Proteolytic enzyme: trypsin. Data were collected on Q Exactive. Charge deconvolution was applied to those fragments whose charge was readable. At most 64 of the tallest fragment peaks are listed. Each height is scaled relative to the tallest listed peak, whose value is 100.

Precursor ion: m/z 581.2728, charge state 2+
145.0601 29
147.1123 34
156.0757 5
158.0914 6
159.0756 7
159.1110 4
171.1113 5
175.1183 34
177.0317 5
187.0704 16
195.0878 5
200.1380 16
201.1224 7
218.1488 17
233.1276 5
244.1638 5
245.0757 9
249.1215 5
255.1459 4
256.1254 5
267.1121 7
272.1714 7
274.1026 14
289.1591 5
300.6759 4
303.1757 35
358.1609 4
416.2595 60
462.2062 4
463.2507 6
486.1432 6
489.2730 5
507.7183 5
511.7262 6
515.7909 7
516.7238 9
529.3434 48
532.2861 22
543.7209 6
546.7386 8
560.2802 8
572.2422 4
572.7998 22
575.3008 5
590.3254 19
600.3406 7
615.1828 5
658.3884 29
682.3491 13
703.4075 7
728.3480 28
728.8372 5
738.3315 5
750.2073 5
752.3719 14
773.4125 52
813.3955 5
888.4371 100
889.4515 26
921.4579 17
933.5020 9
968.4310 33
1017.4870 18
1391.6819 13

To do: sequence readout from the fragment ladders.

Converting the precursor at m/z 581.2728 (2+) to neutral mass gives 1160.531 Da.

y-ion series, C-terminus onward, starting at 19.018 (water plus a proton):
y1 175.1183: +156.1005 = R
y2 303.1757: +128.0574 = Q
y3 416.2595: +113.0838 = L/I
y4 529.3434: +113.0839 = L/I
y5 658.3884: +129.0450 = E
y6 773.4125: +115.0241 = D
y7 888.4371: +115.0246 = D
y8 1017.4870: +129.0499 = E
What remains between the final y ion and the whole peptide (MH+)? 144.05 = a gap consistent with G + S

b series read N-terminus first; origin at a proton (1.007):
b2 145.0601: +144.0528 = a gap consistent with G + S
b3 274.1026: +129.0425 = E

These steps get as far as <gap 144.0528>EDDELLQR, leaving the gaps open. L = Leu or Ile.

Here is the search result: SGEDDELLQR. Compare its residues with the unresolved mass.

SG weighs 144.053, for the gap of 144.0528.
Its calculated mass is 1160.531 Da, and the precursor gives 1160.531.

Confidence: very strong, 99%
Interpreted peaks: b2+ (145.0601), y1-NH3+ (158.0914), int(GE-CO) (159.0756), y1+ (175.1183), int(GE) (187.0704), int(ED) (245.0757), b3+ (274.1026), y2+ (303.1757), int(DEL) (358.1609), y3+ (416.2595), b5-H2O+ (486.1432), y4+ (529.3434), b6-H2O+ (615.1828), y5+ (658.3884), y6+ (773.4125), y7+ (888.4371), y8+ (1017.4870)